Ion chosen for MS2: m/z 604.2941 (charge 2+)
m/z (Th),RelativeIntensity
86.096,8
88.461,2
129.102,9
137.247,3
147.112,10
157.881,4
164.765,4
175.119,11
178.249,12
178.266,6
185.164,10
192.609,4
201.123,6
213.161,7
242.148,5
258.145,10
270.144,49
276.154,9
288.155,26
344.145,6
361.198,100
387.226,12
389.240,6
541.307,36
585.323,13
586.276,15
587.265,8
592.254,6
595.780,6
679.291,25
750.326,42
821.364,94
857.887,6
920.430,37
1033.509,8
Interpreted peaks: 147.112 is y1 +K; 276.154 is y2 +E; 592.254 is y5 +NSD; 679.291 is y6 +S; 750.326 is y7 +A; 821.364 is y8 +A; 920.430 is y9 +V; 1033.509 is y10 +L; 288.155 is b3 +SSL; 387.226 is b4 +V; 129.102 is y1-H2O; 258.145 is y2-H2O; 270.144 is b3-H2O; 595.780 is prec-NH3++; 185.164 is int LV-CO; 201.123 is int SL; 213.161 is int LV; 242.148 is int VAA; 86.096 is Imm-L/I
Rank 1: SSLVAASNSDEK [secure, 99%]
Chemical formula: C48H82N14O22 | Precursor mass error: +0.7 ppm | Cleavages seen: 8 of 11 | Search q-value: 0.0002 | Neutral mass: 1206.574 Da | Residues the ladder does not order: N8-D10

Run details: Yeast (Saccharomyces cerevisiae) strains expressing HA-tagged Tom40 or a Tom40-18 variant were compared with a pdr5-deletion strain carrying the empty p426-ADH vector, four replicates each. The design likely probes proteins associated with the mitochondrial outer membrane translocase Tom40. The enzyme used for digestion was trypsin. Dissociation method: HCD.